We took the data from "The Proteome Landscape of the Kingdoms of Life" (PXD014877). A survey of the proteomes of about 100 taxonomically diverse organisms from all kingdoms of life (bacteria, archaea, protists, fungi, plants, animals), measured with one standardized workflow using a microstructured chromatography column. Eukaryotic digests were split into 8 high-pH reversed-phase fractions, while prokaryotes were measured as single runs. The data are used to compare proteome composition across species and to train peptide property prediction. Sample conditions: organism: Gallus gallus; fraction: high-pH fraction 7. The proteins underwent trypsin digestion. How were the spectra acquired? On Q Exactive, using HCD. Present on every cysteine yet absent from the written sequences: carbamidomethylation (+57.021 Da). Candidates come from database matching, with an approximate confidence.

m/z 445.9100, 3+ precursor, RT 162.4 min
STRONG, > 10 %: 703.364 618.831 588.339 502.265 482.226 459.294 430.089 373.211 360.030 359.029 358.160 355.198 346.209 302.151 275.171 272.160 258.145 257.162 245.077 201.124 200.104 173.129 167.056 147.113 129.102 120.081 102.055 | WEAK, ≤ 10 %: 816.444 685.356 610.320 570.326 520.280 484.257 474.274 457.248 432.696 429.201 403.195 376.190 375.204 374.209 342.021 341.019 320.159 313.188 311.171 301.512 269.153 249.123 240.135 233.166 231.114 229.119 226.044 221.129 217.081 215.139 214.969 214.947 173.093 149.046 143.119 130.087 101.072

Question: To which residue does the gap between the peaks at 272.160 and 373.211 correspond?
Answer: That is a gap of 101.051, so it matches threonine (T) (residue mass 101.048).

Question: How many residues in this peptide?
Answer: Residues: 12.

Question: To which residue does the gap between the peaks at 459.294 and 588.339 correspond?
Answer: The gap equals 129.045 and corresponds to glutamate (E), which has a residue mass of 129.043.

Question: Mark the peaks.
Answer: 147.113 y1, 275.171 y2, 346.209 y3, 459.294 y4, 588.339 y5, 703.364 y6, 816.444 y7, 201.124 b2, 272.160 b3, 373.211 b4, 520.280 b5, 129.102 y1-H2O, 130.087 y1-NH3, 257.162 y2-H2O, 258.145 y2-NH3, 570.326 y5-H2O, 685.356 y6-H2O, 355.198 b4-H2O, 502.265 b5-H2O, 173.129 a2, 173.093 int(AT), 200.104 int(AQ), 217.081 int(DE-CO), 221.129 int(TF-CO), 229.119 int(LD), 231.114 int(TF-H2O), 245.077 int(DE), 249.123 int(TF), 302.151 int(ATF-H2O), 313.188 int(LAQ), 320.159 int(ATF), 358.160 int(LDE), 376.190 int(FLD), 429.201 int(DELA), 101.072 immonium Q, 102.055 immonium E, 120.081 immonium F

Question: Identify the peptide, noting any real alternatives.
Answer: TVATFLDELAQK
Confidence in the match: confident, 99%
Other possibilities: none